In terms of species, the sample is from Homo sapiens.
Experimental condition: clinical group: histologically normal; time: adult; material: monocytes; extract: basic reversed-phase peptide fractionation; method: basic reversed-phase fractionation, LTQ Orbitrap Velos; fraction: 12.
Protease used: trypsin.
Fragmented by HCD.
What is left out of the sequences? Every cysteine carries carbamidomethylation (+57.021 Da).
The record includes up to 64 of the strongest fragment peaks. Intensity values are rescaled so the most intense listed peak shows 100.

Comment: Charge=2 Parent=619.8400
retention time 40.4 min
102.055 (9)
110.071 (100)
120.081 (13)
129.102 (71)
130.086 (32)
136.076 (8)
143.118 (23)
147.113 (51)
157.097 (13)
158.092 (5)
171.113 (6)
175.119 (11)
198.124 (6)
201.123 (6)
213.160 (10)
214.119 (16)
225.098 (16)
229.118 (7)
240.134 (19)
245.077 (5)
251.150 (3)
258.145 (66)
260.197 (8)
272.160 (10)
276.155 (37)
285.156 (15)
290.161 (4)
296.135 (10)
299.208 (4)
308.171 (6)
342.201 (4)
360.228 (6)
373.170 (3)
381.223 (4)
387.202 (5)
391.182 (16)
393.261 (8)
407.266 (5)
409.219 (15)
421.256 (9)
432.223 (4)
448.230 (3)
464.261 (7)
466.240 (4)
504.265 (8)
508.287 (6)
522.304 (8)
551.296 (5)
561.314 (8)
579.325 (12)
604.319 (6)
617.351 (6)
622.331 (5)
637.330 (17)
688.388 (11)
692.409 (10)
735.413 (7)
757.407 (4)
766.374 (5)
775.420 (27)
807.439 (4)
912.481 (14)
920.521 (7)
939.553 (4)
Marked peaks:
| m/z | ion |
|---|---|
| 147.113 | y1 |
| 276.155 | y2 |
| 391.182 | y3 |
| 504.265 | y4 |
| 617.351 | y5 |
| 688.388 | y6 |
| 775.420 | y7 |
| 912.481 | y8 |
| 157.097 | b1 |
| 214.119 | b2 |
| 464.261 | b4 |
| 551.296 | b5 |
| 622.331 | b6 |
| 735.413 | b7 |
| 130.086 | y1-NH3 |
| 258.145 | y2-H2O |
| 373.170 | y3-H2O |
| 757.407 | y7-H2O |
| 448.230 | y8-NH3^2 |
| 604.319 | b6-H2O |
| 129.102 | a1 |
| 299.208 | a3 |
| 143.118 | int. GI-CO |
| 171.113 | int. GI |
| 201.123 | int. LD-CO |
| 225.098 | int. HS |
| 229.118 | int. LD |
| 245.077 | int. DE |
| 251.150 | int. IH |
| 272.160 | int. SAL |
| 296.135 | int. HSA |
| 308.171 | int. GIH |
| 342.201 | int. LLD |
| 409.219 | int. IHSA |
| 102.055 | imm E |
| 110.071 | imm H |
Suggested sequence: [Carbamyl]-LGIHSALLDEK
Certainty: confident
Other contenders: none found
Calculated monoisotopic mass: 1237.6667 Da
Share of listed intensity explained: 74%
Backbone bonds with an ion: 10 of 10
Species: Homo sapiens
Precursor neutral mass: 1237.665 Da
Order not fixed by the main ion series: none